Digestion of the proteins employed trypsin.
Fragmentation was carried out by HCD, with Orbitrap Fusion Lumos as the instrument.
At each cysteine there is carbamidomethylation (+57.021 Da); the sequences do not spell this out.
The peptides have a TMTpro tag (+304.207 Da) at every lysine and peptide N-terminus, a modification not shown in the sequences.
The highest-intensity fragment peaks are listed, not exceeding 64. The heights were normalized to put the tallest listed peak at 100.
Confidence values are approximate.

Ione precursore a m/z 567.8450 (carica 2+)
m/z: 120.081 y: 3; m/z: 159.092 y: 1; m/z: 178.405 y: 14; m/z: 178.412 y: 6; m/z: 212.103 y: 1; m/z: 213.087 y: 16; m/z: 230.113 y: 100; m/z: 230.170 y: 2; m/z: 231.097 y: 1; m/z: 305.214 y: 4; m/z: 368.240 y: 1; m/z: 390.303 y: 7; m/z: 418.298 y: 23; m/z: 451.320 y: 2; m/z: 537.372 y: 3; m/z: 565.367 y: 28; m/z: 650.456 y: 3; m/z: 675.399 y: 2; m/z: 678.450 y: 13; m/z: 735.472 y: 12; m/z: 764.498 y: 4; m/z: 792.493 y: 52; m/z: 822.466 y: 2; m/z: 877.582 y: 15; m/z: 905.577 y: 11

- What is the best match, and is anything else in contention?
  LFIGGLPN, secure

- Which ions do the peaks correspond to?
  120.081 [immonium F]; 212.103 [y2-H2O]; 213.087 [y2-NH3]; 230.113 [y2]; 305.214 [cleaved tag]; 390.303 [a1]; 418.298 [b1]; 537.372 [a2]; 565.367 [b2]; 650.456 [a3]; 678.450 [b3]; 735.472 [b4]; 764.498 [a5]; 792.493 [b5]; 877.582 [a6]; 905.577 [b6]

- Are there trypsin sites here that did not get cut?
  Missed sites: 0.

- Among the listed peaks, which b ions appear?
  b1, b2, b3, b4, b5 and b6.

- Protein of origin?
  Splicing factor U2AF 65 kDa subunit (U2AF2, P26368), residues 261 to 268.